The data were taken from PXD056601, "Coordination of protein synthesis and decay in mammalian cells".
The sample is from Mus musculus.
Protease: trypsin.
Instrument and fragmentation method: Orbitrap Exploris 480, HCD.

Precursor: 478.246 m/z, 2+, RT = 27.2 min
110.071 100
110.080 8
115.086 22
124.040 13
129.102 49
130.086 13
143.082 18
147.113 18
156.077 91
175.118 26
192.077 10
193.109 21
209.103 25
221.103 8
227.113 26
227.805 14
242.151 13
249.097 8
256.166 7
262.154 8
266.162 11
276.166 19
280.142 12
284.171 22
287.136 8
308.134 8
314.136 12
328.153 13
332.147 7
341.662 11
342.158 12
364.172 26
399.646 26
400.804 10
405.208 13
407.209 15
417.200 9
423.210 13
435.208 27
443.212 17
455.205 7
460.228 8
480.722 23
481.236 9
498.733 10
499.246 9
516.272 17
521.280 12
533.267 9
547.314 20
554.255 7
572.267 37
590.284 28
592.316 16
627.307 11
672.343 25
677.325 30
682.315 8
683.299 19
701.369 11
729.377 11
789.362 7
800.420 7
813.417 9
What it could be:
* AALQHAHAH (0.99)
Modified residues: none
Calculated monoisotopic mass: 954.4784 Da
Bond coverage: 7 of 8
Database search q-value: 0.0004
Protein match: SOSS complex subunit C (Inip, Q3TXT3)
Location: 70-78
Protein's organism: Mus musculus
Order not shown by the fragments: none
Peak annotations: 110.071 [imm H], 115.086 [a2], 143.082 [b2], 156.077 [y1], 209.103 [y2-H2O], 227.113 [y2], 256.166 [b3], 280.142 [internal AHA], 342.158 [y6-NH3++], 364.172 [y3], 407.209 [y7++], 417.200 [y4-H2O], 435.208 [y4], 521.280 [b5], 572.267 [y5], 592.316 [b6], 683.299 [y6-NH3], 729.377 [b7], 800.420 [b8], 813.417 [y7]